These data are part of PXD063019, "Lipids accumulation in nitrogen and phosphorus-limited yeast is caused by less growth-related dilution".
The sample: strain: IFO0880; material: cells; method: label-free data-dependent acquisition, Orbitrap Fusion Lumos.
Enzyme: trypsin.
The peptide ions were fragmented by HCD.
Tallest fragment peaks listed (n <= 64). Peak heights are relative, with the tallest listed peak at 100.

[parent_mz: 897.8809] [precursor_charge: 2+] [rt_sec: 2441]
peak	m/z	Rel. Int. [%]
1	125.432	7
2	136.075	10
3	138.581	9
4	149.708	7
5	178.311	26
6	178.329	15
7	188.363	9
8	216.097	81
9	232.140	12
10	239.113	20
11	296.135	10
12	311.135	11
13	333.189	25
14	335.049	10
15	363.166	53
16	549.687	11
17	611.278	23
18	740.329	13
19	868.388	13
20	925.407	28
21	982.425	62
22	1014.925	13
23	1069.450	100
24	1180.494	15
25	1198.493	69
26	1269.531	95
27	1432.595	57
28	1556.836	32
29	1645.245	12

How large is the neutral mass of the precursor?
Evaluating 2 × (m/z − 1.00728) gives 1793.747 Da.

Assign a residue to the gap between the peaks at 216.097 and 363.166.
The residue mass of phenylalanine (F) is 147.068, which matches the gap of 147.069.

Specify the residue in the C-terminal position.
Arginine, i.e. R.

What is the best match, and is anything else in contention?
TNFYAESGGQEYDTGR, 99%

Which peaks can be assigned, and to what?
136.075 = Y immonium; 216.097 = b2; 232.140 = y2; 333.189 = y3; 363.166 = b3; 611.278 = y5; 740.329 = y6; 868.388 = y7; 925.407 = y8; 982.425 = y9; 1069.450 = y10; 1180.494 = y11-H2O; 1198.493 = y11; 1269.531 = y12; 1432.595 = y13

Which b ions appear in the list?
b2 and b3.